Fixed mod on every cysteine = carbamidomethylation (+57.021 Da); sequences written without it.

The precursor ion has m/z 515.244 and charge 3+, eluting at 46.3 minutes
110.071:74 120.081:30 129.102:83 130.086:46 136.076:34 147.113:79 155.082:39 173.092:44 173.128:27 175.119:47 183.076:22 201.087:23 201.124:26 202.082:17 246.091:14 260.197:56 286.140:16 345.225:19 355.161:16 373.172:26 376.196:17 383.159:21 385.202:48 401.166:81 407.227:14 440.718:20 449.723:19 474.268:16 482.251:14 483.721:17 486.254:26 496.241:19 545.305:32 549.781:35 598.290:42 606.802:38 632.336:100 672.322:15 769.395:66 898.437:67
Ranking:
1. EAMNSIEHSAEAVR (confidence 99%)
Theoretical neutral mass: 1542.7097 Da
Share of listed intensity explained: 57%
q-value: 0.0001
Protein match: HD domain-containing protein (GQ588_12350, A0A857DLW7)
Organism: Dehalobacter restrictus
Peak identities: 110.071 -> imm H; 173.092 -> a2; 173.128 -> int. SI-CO; 175.119 -> y1; 183.076 -> b2-H2O; 201.087 -> b2; 201.124 -> int. SI; 202.082 -> int. NS; 246.091 -> int. MN; 345.225 -> y3; 376.196 -> y7-H2O 2+; 385.202 -> y7 2+; 440.718 -> y8-H2O 2+; 449.723 -> y8 2+; 474.268 -> y4; 545.305 -> y5; 549.781 -> y10 2+; 598.290 -> y11-NH3 2+; 606.802 -> y11 2+; 632.336 -> y6; 672.322 -> y12 2+; 769.395 -> y7; 898.437 -> y8

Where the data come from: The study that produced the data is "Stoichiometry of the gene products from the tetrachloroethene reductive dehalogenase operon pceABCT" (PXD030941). The biological material was derived from Dehalobacter restrictus. Digested with trypsin. Spectra from Orbitrap Exploris 480, fragmentation method HCD.